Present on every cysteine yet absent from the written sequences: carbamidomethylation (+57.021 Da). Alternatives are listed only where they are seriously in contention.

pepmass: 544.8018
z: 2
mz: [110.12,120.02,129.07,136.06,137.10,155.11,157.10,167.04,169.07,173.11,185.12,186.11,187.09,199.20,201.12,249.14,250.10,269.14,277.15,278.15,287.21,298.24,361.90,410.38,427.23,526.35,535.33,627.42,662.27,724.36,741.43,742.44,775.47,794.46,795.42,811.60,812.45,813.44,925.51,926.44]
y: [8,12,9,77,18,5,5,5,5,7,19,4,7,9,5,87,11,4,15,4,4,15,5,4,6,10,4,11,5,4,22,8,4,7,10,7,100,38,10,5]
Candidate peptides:
* YIANTVELR[Label:13C(6)15N(4)] [99%]
Precursor mass error: -1.0 ppm | Bonds covered: 8 of 8 | Protein match: Dolichyl-diphosphooligosaccharide--protein glycosyltransferase subunit 2 (RPN2, P04844) | Organism: Homo sapiens | Precursor neutral mass: 1087.589 Da
Fragment assignments:
185.12 → y1 +R[Label:13C(6)15N(4)]
298.24 → y2 +L
427.23 → y3 +E
526.35 → y4 +V
627.42 → y5 +T
741.43 → y6 +N
812.45 → y7 +A
925.51 → y8 +I
277.15 → b2 +YI
662.27 → b6
167.04 → y1-18
410.38 → y3-17
724.36 → y6-17
794.46 → y7-18
795.42 → y7-17
249.14 → a2
535.33 → a5
742.44 → y6 isotope
813.44 → y7 isotope
926.44 → y8 isotope

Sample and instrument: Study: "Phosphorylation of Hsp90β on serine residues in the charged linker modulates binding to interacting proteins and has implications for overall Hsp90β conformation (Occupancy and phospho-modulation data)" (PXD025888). The sample is from Homo sapiens. The data come from Orbitrap Fusion. Low-resolution MS/MS; allow 0.5 m/z on fragment masses.